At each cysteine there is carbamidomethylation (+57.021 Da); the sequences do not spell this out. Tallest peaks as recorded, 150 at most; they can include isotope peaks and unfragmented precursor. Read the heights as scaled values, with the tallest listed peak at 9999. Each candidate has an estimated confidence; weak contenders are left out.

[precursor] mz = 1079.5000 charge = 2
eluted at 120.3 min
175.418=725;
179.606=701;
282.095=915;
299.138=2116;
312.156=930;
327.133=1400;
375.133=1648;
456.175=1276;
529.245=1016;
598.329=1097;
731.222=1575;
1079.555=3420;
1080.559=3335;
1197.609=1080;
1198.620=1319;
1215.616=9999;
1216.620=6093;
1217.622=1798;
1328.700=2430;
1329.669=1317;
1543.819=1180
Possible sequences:
1. YYECDVLPFMEIGSVAHK (confidence 90%)
Mods: only the fixed ones
Calculated monoisotopic mass: 2156.9911 Da
Error: -2.6 ppm
Matched intensity: 67%
Organism: Homo sapiens
Order not fixed by the main ion series: C4-V6, P8-I12, G13-K18
Assignments:
598.329	y6
1215.616	y11
1328.700	y12
327.133	b2
456.175	b3
1197.609	y11-H2O
299.138	a2
375.133	int(CDV)
1198.620	y11-H2O isotope
1216.620	y11 isotope
1217.622	y11 2nd isotope

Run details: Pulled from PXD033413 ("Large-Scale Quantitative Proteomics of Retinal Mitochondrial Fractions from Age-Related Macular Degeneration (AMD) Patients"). Organism(s): Homo sapiens. Sample conditions: material: retinal pigment epithelium, organelle-enriched fraction; clinical group: early AMD (Minnesota Grading System stage 2). The proteins underwent trypsin digestion. The instrument used was Orbitrap Fusion Lumos.